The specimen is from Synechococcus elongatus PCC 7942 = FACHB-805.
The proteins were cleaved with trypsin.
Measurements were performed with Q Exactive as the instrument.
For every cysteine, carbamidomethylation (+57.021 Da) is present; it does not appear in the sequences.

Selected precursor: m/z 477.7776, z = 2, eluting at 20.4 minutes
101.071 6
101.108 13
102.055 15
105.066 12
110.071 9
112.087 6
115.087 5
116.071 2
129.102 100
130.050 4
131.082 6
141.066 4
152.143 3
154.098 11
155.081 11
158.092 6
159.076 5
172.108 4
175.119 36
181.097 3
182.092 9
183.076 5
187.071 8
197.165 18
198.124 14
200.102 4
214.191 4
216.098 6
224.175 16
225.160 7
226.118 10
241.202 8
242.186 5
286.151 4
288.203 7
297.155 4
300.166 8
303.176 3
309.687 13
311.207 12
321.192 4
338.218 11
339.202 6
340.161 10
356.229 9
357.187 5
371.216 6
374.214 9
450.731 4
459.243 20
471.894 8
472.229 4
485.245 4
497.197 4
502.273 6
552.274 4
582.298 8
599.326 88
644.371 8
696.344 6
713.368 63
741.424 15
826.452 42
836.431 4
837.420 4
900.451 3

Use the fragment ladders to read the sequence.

Since the precursor at m/z 477.7776 has charge 2+, its neutral mass is 953.541 Da.

From the C-terminus, the y series, with water plus one proton (19.018) as its origin:
y1 175.119: +156.101 = R
y2 303.176: +128.057 = Q
y3 374.214: +71.038 = A
y4 502.273: +128.059 = Q
y5 599.326: +97.053 = P
y6 713.368: +114.042 = N
y7 826.452: +113.084 = L/I
Delta mass, final y ion to intact peptide (MH+): 128.10 = K

b series | from N-terminus | start H+ (1.007):
b2 242.186: +241.179 = perhaps K + L/I (order unknown)
b3 356.229: +114.043 = N

Record: peptide KLNPQAQR, matched; mass 953.541 Da, calculated. Note that the steps do not separate L from I.

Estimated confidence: 99%
Annotation:
  175.119 y(1)
  303.176 y(2)
  374.214 y(3)
  502.273 y(4)
  599.326 y(5)
  300.166 y(5)^2
  713.368 y(6)
  357.187 y(6)^2
  826.452 y(7)
  242.186 b(2)
  356.229 b(3)
  158.092 y(1)-NH3
  286.151 y(2)-NH3
  485.245 y(4)-NH3
  582.298 y(5)-NH3
  696.344 y(6)-NH3
  224.175 b(2)-H2O
  225.160 b(2)-NH3
  338.218 b(3)-H2O
  339.202 b(3)-NH3
  101.108 a(1)
  214.191 a(2)
  172.108 internal QA-CO
  198.124 internal PQ-CO
  200.102 internal QA
  226.118 internal PQ
  297.155 internal PQA
  340.161 internal NPQ
  101.071 immonium Q
  112.087 immonium R-NH3